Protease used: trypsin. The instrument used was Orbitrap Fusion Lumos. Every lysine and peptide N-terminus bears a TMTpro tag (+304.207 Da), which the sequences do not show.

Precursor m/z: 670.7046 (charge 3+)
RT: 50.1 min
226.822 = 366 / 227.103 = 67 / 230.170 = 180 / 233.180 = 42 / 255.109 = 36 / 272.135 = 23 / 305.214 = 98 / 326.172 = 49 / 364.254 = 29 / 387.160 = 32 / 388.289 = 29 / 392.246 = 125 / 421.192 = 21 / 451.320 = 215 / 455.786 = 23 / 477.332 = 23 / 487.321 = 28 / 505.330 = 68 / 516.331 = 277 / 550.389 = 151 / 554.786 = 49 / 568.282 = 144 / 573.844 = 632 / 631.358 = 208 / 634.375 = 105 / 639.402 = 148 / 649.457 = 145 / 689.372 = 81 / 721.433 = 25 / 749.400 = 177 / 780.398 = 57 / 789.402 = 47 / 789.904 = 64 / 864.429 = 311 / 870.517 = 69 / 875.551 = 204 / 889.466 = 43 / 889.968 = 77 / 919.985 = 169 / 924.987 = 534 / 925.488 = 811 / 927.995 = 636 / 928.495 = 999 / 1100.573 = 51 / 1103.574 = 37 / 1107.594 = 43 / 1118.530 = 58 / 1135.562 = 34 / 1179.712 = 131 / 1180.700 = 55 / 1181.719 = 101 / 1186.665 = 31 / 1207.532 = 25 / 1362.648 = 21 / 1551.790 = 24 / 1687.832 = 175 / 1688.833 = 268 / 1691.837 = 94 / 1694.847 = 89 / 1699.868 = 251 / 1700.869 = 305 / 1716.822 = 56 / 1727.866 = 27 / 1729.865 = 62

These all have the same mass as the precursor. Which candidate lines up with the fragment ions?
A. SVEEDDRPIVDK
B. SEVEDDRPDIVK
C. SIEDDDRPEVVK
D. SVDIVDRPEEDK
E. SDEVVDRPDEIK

Option C: SIEDDDRPEVVK. Matched b and y fragment ions: 11 for A, 12 for B, 15 for C, 4 for D and 3 for E.

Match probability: 99%
Fragment ions:
mz,ion
305.214,tag ion
326.172,int PEV
364.254,a1
387.160,int DDR
392.246,b1
451.320,y1
477.332,a2
487.321,b2-H2O
505.330,b2
516.331,y6++
550.389,y2
568.282,b7++
573.844,y7++
631.358,y8++
634.375,b3
649.457,y3
749.400,b4
780.398,b11++
864.429,b5
875.551,y5
1118.530,b7-NH3
1135.562,b7